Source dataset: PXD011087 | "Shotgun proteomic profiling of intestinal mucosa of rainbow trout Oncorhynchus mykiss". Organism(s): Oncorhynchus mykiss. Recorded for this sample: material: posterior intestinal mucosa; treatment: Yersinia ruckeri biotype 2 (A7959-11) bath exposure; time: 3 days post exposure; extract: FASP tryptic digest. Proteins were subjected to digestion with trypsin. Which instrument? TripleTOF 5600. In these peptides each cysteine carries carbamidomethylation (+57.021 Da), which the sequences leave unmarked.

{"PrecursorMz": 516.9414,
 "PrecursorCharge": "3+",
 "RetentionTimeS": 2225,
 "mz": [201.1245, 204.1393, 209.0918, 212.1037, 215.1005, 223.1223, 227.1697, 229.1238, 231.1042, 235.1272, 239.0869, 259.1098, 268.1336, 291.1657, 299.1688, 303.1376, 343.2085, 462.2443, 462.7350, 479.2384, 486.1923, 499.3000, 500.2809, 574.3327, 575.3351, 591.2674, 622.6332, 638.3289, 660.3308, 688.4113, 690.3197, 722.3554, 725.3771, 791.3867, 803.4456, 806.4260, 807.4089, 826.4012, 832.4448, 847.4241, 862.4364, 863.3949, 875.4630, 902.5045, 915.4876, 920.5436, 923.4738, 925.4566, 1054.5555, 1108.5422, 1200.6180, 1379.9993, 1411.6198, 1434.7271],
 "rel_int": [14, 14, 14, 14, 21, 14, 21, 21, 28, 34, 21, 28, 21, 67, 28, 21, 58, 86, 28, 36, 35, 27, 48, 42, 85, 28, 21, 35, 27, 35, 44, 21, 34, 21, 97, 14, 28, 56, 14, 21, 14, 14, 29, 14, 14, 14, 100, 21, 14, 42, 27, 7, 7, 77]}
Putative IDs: {"VDLLGQPTSSAHPAR": 0.99}
Modifications: none | Molecular formula: C66H109N21O22 | Explained intensity: 29% | Backbone bonds with an ion: 7 of 14 | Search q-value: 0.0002
Identified fragments:
ion	m/z
y3+ +PAR	343.2085
y6+ +SAH	638.3289
y7+ +S	725.3771
y8+ +T	826.4012
y9+ +P	923.4738
y9++	462.2443
y11+ +GQ	1108.5422
b2+ +VD	215.1005
b8-H2O+	806.4260
b8-NH3+	807.4089
internal LGQ	299.1688